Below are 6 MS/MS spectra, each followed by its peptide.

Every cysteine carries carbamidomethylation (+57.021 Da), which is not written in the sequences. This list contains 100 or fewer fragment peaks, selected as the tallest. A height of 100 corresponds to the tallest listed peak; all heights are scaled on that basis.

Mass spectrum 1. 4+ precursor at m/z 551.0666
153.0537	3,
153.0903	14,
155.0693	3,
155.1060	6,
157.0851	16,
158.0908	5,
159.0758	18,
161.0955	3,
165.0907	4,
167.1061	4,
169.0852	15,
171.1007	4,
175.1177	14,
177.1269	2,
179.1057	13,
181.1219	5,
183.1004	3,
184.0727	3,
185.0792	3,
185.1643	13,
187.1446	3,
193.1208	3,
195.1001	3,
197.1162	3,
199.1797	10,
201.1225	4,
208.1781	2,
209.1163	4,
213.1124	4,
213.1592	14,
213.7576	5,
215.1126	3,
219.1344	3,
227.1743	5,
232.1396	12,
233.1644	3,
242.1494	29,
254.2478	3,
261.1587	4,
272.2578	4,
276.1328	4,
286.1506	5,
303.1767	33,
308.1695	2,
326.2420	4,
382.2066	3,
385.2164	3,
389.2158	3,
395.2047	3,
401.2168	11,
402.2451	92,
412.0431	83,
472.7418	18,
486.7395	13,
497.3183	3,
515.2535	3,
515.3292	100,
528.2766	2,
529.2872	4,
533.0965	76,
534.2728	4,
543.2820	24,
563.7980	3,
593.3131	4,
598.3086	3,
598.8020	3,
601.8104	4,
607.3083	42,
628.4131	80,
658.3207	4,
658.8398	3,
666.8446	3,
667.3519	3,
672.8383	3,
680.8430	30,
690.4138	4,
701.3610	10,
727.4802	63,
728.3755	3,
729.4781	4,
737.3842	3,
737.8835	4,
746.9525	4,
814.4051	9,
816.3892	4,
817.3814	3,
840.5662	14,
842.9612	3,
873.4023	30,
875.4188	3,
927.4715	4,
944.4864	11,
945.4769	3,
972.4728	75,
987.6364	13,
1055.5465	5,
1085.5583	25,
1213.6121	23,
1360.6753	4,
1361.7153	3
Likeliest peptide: SAGSRIEDGVLQFLVLLVAGR isolated at M+1
Assignment confidence: 90%
Precursor neutral mass: 2200.237 Da (M+1 peak)
Fragment annotation: {"515.3292": "y5", "402.2451": "y4", "628.4131": "y6", "972.4728": "b10", "727.4802": "y7", "607.3083": "b12++", "303.1767": "y3", "680.8430": "b13++", "873.4023": "b9", "242.1494": "int(LQ)", "1085.5583": "b11", "543.2820": "b11++", "1213.6121": "b12", "159.0758": "b2", "213.1592": "int(VL)", "175.1177": "y1", "840.5662": "y8", "486.7395": "b10++", "185.1643": "int(VL-CO)", "987.6364": "y9", "232.1396": "y2", "701.3610": "b7", "199.1797": "int(LL-CO)", "286.1506": "y3-NH3", "227.1743": "int(LL)", "158.0908": "y1-NH3", "816.3892": "b8", "1360.6753": "b13", "261.1587": "int(FL)", "737.8835": "b14++ isotope", "326.2420": "int(LVL)", "534.2728": "b11-H2O++", "276.1328": "int(QF)", "598.3086": "b12-H2O++", "737.3842": "b14++", "389.2158": "int(LQF)", "215.1126": "y2-NH3", "385.2164": "y4-NH3", "233.1644": "int(FL-CO)", "598.8020": "b12-NH3++", "728.3755": "b14-H2O++"}

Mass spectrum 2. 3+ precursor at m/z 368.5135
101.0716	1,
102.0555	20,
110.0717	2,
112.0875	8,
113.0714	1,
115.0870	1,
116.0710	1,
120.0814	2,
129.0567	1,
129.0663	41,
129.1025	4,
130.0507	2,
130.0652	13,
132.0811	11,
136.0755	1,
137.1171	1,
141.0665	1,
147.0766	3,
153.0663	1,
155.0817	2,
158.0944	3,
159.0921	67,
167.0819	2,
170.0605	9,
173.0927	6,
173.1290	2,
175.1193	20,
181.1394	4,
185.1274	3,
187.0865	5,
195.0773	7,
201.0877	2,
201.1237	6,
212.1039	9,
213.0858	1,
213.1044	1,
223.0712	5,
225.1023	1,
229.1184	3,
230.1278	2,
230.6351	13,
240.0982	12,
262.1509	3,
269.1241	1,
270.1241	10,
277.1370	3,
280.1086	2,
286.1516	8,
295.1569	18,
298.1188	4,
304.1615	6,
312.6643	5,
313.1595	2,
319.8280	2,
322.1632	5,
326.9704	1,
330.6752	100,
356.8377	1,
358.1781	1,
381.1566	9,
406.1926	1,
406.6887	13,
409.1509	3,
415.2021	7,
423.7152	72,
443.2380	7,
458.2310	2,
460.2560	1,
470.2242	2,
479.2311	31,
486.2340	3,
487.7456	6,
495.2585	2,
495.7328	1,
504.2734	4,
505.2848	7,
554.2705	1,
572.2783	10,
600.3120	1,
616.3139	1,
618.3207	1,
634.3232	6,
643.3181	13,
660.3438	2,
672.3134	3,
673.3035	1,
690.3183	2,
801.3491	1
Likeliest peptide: EQWAERER
Assignment confidence: 99%
Precursor neutral mass: 1102.519 Da
Fragment annotation: {"330.6752": "y5++", "423.7152": "y6++", "159.0921": "imm W", "479.2311": "y7-NH3++", "175.1193": "y1", "102.0555": "a1", "295.1569": "y4++", "643.3181": "y5-NH3", "230.6351": "y3++", "240.0982": "b2-H2O", "572.2783": "y4-NH3", "112.0875": "imm R-NH3", "286.1516": "y2-H2O", "443.2380": "y3-NH3", "415.2021": "y6-NH3++", "304.1615": "y2", "173.0927": "int(AE-CO)", "487.7456": "y7++", "322.1632": "y5-NH3++", "486.2340": "int(AERE)", "158.0944": "y1-NH3", "201.0877": "int(AE)", "660.3438": "y5", "101.0716": "imm Q"}

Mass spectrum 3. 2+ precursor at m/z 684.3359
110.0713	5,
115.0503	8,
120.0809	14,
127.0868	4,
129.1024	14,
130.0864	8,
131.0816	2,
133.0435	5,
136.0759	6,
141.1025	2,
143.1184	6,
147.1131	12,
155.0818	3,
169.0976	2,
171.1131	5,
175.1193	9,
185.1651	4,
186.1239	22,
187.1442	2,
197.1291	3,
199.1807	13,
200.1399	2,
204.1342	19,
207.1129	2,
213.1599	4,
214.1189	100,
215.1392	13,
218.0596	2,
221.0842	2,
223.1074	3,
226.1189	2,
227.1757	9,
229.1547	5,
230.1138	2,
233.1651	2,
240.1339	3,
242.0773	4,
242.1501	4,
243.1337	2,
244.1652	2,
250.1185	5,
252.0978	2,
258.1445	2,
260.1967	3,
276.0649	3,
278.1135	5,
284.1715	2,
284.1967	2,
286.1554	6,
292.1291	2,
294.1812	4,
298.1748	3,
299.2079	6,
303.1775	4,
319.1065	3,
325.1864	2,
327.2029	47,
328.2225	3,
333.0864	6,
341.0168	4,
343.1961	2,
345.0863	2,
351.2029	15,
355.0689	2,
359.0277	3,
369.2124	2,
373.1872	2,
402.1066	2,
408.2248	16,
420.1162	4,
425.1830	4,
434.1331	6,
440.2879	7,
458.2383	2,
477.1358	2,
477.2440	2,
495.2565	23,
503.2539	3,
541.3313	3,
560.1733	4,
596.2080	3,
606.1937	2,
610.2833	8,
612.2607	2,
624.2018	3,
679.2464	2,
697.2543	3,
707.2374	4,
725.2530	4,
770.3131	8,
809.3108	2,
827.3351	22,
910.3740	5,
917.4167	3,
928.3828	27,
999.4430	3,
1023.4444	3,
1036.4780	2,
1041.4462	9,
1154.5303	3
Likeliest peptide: (+43.01)-AVLITGCDSGFGK
Assignment confidence: 99%
Precursor neutral mass: 1366.657 Da
Fragment annotation: {"214.1189": "b2", "327.2029": "b3", "928.3828": "y9", "495.2565": "y5", "827.3351": "y8", "186.1239": "a2", "204.1342": "y2", "408.2248": "y4", "351.2029": "y3", "129.1024": "y1-H2O", "120.0809": "imm F", "199.1807": "int(LI-CO)", "215.1392": "int(IT)", "147.1131": "y1", "227.1757": "int(LI)", "770.3131": "y7", "610.2833": "y6", "130.0864": "y1-NH3", "115.0503": "b1", "440.2879": "b4", "434.1331": "int(TGCD)", "333.0864": "int(GCD)", "299.2079": "a3", "133.0435": "imm C(cam)", "910.3740": "y9-H2O", "185.1651": "int(VL-CO)", "420.1162": "int(GCDS)", "213.1599": "int(VL)", "328.2225": "int(LIT)", "319.1065": "int(TGC)", "276.0649": "int(CD)", "541.3313": "b5", "197.1291": "int(IT-H2O)", "218.0596": "int(GC)", "477.2440": "y5-H2O", "187.1442": "int(IT-CO)", "292.1291": "int(SGF)"}

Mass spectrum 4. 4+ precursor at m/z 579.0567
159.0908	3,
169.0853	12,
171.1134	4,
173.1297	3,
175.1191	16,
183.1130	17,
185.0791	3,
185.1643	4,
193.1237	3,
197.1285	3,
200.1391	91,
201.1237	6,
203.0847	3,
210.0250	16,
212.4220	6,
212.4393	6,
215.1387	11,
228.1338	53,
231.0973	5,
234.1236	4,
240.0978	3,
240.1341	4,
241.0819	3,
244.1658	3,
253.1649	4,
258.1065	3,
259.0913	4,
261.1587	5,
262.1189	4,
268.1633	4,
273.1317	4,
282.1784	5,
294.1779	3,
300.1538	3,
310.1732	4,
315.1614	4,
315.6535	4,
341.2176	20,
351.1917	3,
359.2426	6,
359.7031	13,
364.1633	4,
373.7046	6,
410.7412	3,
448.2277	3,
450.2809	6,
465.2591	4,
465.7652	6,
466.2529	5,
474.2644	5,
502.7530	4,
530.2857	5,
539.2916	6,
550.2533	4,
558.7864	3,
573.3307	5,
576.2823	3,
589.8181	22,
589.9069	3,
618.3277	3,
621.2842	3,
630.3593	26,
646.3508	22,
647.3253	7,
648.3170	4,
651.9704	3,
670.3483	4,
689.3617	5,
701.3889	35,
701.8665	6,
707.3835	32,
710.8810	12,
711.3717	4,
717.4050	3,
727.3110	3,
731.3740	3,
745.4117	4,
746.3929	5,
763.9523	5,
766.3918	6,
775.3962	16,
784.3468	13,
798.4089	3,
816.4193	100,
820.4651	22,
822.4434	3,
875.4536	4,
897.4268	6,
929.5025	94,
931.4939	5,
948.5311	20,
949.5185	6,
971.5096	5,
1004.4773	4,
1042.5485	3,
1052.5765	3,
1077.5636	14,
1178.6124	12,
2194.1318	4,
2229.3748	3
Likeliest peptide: QKHAQAVEELTEQLEQFKR isolated at M+1
Assignment confidence: 90%
Precursor neutral mass: 2312.198 Da (M+1 peak)
Fragment annotation: {"816.4193": "y13-NH3++", "707.3835": "y5", "646.3508": "y10++", "820.4651": "y6", "589.8181": "y9++", "948.5311": "y7", "775.3962": "y12++", "175.1191": "y1", "1077.5636": "y8", "710.8810": "y11++", "1178.6124": "y9", "647.3253": "b6-NH3", "539.2916": "y8++", "450.2809": "y3", "766.3918": "y12-H2O++", "465.7652": "y7-H2O++", "701.8665": "y11-H2O++", "373.7046": "b7-NH3++", "689.3617": "y5-H2O", "466.2529": "y7-NH3++", "746.3929": "b7-NH3", "931.4939": "y7-NH3", "530.2857": "y8-H2O++", "502.7530": "b9-NH3++", "745.4117": "b7-H2O", "875.4536": "b8-NH3", "465.2591": "b4", "1004.4773": "b9-NH3", "240.1341": "b2-NH3", "576.2823": "b5-NH3", "558.7864": "b10-H2O++", "618.3277": "b11++", "410.7412": "y6++", "300.1538": "int(AVE)", "448.2277": "b4-NH3"}

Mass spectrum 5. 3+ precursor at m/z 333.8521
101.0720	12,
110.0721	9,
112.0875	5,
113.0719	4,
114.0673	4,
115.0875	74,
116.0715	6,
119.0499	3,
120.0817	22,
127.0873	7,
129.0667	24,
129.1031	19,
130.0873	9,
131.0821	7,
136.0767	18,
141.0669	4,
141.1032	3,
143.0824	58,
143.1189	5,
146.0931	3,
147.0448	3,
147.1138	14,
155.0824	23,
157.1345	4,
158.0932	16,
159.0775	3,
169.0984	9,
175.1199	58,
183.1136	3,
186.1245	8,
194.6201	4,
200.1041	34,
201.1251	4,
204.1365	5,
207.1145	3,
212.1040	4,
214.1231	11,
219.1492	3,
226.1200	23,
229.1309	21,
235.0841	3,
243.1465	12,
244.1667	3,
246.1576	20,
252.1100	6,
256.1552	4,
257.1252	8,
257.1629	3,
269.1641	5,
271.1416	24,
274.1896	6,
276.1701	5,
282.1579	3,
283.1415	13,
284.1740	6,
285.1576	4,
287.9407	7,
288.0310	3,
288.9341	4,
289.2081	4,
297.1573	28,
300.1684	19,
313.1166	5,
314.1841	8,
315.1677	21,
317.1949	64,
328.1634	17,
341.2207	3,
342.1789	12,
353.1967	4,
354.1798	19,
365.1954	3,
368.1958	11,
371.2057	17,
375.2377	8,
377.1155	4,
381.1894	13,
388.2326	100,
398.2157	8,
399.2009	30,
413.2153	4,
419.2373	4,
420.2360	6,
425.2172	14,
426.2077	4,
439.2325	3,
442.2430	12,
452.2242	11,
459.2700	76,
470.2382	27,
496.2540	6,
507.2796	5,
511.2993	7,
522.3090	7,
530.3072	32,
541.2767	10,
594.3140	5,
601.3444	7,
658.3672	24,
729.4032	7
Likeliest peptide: AAGAAGAAAAAAR
Assignment confidence: 99%
Precursor neutral mass: 998.534 Da
Fragment annotation: {"388.2326": "y4", "459.2700": "y5", "115.0875": "a2", "317.1949": "y3", "175.1199": "y1", "143.0824": "b2", "200.1041": "b3", "530.3072": "y6", "399.2009": "b6", "470.2382": "b7", "129.0667": "int(AG)", "658.3672": "y8", "271.1416": "b4", "229.1309": "y2-NH3", "246.1576": "y2", "300.1684": "y3-NH3", "371.2057": "y4-NH3", "158.0932": "y1-NH3", "381.1894": "b6-H2O", "342.1789": "b5", "442.2430": "y5-NH3", "101.0720": "int(AG-CO)", "243.1465": "a4", "452.2242": "b7-H2O", "541.2767": "b8", "314.1841": "a5", "257.1252": "int(GAAG)", "601.3444": "y7", "729.4032": "y9", "112.0875": "imm R-NH3", "285.1576": "int(AAAA)", "194.6201": "y4++"}

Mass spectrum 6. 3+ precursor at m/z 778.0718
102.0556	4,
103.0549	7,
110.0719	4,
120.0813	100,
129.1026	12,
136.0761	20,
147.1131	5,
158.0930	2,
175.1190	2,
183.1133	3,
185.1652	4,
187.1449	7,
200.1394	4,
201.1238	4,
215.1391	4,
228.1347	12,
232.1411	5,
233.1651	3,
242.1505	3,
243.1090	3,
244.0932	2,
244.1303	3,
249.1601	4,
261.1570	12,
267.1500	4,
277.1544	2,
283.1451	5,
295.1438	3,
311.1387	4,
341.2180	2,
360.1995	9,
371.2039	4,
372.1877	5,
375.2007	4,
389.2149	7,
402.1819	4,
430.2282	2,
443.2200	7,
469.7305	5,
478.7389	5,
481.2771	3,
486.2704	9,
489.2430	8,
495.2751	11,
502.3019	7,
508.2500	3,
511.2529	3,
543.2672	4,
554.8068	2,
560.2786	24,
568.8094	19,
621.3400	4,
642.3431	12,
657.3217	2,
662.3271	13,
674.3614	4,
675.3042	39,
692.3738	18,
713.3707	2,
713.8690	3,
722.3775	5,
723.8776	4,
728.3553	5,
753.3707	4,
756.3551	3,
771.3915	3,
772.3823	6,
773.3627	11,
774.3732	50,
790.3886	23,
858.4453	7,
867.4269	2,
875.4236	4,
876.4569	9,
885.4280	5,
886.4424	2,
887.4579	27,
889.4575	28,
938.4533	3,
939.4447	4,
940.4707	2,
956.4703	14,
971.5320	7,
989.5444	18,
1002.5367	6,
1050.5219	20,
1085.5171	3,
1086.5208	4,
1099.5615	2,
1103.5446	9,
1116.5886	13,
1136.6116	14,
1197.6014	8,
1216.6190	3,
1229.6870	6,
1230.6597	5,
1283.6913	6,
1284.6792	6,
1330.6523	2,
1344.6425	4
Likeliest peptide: EVKGDLENAFLNLVQCIQNK
Assignment confidence: 99%
Precursor neutral mass: 2331.194 Da
Fragment annotation: {"120.0813": "imm F", "889.4575": "y7", "790.3886": "y6", "956.4703": "b9", "662.3271": "y5", "1116.5886": "y9", "261.1570": "y2", "642.3431": "b6", "129.1026": "y1-H2O", "228.1347": "int(LN)", "773.3627": "y6-NH3", "1103.5446": "b10", "389.2149": "y3", "443.2200": "b8++", "502.3019": "y4", "1002.5367": "y8", "1229.6870": "y10", "772.3823": "prec-NH3+++", "372.1877": "y3-NH3", "469.7305": "b9-H2O++", "885.4280": "b8", "147.1131": "y1", "722.3775": "b13++", "478.7389": "b9++", "200.1394": "int(LN-CO)", "753.3707": "b7-H2O", "371.2039": "y3-H2O", "375.2007": "int(FLN)", "201.1238": "a2", "939.4447": "b9-NH3", "1086.5208": "b10-NH3", "102.0556": "a1", "543.2672": "b10-H2O++", "402.1819": "int(QCI)", "938.4533": "b9-H2O", "511.2529": "b5-H2O", "771.3915": "b7", "1216.6190": "b11", "1085.5171": "b10-H2O", "244.1303": "y2-NH3", "713.8690": "b13-NH3++", "243.1090": "int(QN)", "242.1505": "int(IQ)", "657.3217": "b12-NH3++", "1099.5615": "y9-NH3", "867.4269": "b8-H2O", "244.0932": "int(EN)", "1330.6523": "b12", "341.2180": "int(LNL)", "713.3707": "b13-H2O++"}

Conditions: The sample was taken from Homo sapiens. Proteins were cut into peptides with trypsin. These are HCD spectra.